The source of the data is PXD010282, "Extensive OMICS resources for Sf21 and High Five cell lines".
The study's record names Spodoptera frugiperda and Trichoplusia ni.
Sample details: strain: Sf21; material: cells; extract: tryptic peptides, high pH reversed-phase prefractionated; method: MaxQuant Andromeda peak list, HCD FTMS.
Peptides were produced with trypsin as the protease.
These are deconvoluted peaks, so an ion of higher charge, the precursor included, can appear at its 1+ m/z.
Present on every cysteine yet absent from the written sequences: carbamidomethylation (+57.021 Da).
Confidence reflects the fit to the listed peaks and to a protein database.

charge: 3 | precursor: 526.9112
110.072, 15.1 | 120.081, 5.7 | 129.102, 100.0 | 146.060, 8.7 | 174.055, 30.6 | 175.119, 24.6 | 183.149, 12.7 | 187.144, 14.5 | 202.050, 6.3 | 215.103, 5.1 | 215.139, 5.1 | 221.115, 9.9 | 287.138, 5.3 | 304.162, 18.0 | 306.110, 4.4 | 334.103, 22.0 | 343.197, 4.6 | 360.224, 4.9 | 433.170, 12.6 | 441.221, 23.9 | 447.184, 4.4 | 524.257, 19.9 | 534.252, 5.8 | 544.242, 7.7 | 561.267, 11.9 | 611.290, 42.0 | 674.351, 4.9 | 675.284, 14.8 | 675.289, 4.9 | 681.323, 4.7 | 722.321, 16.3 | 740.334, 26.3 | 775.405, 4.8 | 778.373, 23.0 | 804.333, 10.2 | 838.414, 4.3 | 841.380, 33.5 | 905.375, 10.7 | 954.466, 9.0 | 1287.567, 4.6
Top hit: KVDW(diox)LTESM(ox)HER
Probability correct: 0.90
PTMs: dioxidation on W4 and oxidation on M9 | Elemental formula: C66H103N19O24S | Backbone bonds with an ion: 8 of 11 | Organism: Spodoptera frugiperda
Annotated peaks:
imm(H) 110.072
y1 175.119
y3 2+ 221.115
y2-NH3 287.138
y2 304.162
b3 343.197
internal VDW(diox) 433.170
y3 441.221
y4-CH4SO 524.257
b4-NH3 544.242
b4 561.267
y5-CH4SO 611.290
b5 674.351
y5 675.289
y6-CH4SO 740.334
b6 775.405
y6 804.333
y7-CH4SO 841.380
y7 905.375
y8-CH4SO 954.466
y10-CH4SO 1287.567